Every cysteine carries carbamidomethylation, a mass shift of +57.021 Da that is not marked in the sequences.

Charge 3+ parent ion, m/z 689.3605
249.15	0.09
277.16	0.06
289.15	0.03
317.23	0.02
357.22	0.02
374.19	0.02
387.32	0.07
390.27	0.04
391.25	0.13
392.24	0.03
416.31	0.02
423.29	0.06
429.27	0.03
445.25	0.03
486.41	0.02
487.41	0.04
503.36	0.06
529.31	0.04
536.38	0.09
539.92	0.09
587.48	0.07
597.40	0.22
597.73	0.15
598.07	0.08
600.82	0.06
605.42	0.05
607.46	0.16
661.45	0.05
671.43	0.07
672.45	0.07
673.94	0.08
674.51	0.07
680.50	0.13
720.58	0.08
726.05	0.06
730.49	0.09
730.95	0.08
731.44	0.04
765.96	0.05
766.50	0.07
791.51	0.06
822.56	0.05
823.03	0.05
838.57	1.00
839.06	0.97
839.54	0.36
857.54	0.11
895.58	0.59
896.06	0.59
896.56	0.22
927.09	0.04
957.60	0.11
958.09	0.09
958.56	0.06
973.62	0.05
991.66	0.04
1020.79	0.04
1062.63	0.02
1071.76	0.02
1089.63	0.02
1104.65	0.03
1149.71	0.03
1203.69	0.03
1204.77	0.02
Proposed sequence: YLNPEAREPEFIALFTR
Certainty: 99%
Modifications: none
Chemical formula: C96H144N24O27
Calculated mass: 2065.0633 Da
Precursor mass error: -1.7 ppm
Intensity explained: 41%
Backbone bonds with an ion: 7 of 16
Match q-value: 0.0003
Neutral mass: 2065.060 Da
Fragment matches:
| m/z | ion |
|---|---|
| 249.15 | a2 |
| 277.16 | b2 |
| 374.19 | b3-NH3 |
| 391.25 | b3 |
| 392.24 | b3 isotope |
| 423.29 | y3 |
| 487.41 | b8^2+ |
| 536.38 | y4 |
| 597.40 | y15^3+ |
| 607.46 | y5 |
| 671.43 | b6-NH3 |
| 673.94 | b11^2+ |
| 720.58 | y6 |
| 730.49 | b12^2+ |
| 765.96 | b13^2+ |
| 822.56 | b14^2+ |
| 838.57 | y14^2+ |
| 895.58 | y15^2+ |
| 973.62 | b8 |

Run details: This one is from Acidithiobacillus caldus. Conditions of this sample: material: planktonic cells. Protein cleavage by trypsin. Spectra were acquired on LTQ Orbitrap Elite. Fragments were measured at unit resolution, so match them within 0.5 m/z.